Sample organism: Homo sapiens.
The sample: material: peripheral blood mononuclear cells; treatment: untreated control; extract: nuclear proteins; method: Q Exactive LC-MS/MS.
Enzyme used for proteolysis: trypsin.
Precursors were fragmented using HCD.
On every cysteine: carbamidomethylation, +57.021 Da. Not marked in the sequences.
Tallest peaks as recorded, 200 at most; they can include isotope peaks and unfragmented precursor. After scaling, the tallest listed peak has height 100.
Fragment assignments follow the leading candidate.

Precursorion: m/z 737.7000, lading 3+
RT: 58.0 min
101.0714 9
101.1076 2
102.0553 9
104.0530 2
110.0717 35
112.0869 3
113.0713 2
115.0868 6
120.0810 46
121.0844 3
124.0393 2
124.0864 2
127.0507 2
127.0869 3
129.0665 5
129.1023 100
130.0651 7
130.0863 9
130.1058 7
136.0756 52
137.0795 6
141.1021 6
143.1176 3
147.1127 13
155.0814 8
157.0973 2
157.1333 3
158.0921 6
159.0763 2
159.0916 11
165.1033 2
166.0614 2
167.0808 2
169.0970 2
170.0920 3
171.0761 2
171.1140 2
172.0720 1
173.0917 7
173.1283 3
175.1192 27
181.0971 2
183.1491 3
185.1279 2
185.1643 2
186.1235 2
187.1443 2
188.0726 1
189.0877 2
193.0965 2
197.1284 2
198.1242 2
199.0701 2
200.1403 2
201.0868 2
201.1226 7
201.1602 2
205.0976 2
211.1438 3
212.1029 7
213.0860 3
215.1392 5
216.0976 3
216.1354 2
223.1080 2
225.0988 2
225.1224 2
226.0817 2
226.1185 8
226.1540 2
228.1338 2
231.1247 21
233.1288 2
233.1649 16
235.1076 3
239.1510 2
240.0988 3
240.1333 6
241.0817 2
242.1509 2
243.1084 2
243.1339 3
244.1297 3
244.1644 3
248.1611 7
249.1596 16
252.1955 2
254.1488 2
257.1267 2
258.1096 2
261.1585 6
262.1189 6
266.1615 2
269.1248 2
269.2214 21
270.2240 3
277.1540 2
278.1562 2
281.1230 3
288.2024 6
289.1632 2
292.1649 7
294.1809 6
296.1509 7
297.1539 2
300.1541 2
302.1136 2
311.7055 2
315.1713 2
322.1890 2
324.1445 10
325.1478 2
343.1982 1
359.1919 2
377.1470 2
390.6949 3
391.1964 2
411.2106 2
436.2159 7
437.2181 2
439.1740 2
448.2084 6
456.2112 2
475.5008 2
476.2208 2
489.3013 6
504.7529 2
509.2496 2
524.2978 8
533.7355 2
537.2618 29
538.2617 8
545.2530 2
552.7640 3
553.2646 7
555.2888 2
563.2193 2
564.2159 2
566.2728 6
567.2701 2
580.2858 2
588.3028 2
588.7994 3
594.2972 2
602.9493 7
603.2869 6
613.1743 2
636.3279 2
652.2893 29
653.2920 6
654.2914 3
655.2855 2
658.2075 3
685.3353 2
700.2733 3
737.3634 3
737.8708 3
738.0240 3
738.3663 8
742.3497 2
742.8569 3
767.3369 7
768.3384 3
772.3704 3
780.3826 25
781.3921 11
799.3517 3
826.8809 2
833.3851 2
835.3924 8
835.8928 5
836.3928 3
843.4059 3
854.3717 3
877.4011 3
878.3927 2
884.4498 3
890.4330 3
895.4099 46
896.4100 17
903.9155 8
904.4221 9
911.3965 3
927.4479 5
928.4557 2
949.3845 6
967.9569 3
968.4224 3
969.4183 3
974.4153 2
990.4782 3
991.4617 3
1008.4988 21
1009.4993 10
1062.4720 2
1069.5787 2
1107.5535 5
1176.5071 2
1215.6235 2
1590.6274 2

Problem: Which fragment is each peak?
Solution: {"175.1192": "y1 +R", "436.2159": "y4 +SSS", "537.2618": "y5 +T", "652.2893": "y6 +D", "780.3826": "y7 +K", "390.6949": "y7^2+", "895.4099": "y8 +D", "448.2084": "y8^2+", "1008.4988": "y9 +I", "504.7529": "y9^2+", "1107.5535": "y10 +V", "742.3497": "y13^2+ +DFN", "835.3924": "y14^2+ +W", "903.9155": "y15^2+ +H", "602.9493": "y15^3+", "967.9569": "y16^2+ +K", "277.1540": "b2 +IY", "843.4059": "b6", "990.4782": "b7 +F", "552.7640": "b8^2+ +N", "158.0921": "y1-17", "877.4011": "y8-18", "878.3927": "y8-17", "991.4617": "y9-17", "826.8809": "y14-17^2+", "524.2978": "b4-18", "249.1596": "a2", "171.0761": "int. TS-18", "189.0877": "int. TS", "216.1354": "int. DK-28", "244.1297": "int. DK", "262.1189": "int. FN", "266.1615": "int. KH", "292.1649": "int. YK", "296.1509": "int. HW-28", "302.1136": "int. WD", "324.1445": "int. HW", "377.1470": "int. DFN", "439.1740": "int. HWD", "563.2193": "int. WDFN", "567.2701": "int. KHWD", "101.1076": "imm(K)", "110.0717": "imm(H)", "112.0869": "imm(R-17)", "120.0810": "imm(F)", "136.0756": "imm(Y)", "159.0916": "imm(W)", "121.0844": "imm(F) 13C", "137.0795": "imm(Y) 13C", "297.1539": "int. HW-28 13C", "325.1478": "int. HW 13C", "391.1964": "y7^2+ 13C", "437.2181": "y4 13C", "538.2617": "y5 13C", "603.2869": "y15^3+ 13C", "653.2920": "y6 13C", "654.2914": "y6 13C2", "742.8569": "y13^2+ 13C", "781.3921": "y7 13C", "835.8928": "y14^2+ 13C", "836.3928": "y14^2+ 13C2", "896.4100": "y8 13C", "904.4221": "y15^2+ 13C", "1009.4993": "y9 13C"}

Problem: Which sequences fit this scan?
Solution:
1. IYKHWDFNVIDKDTSSSR	firm, 99%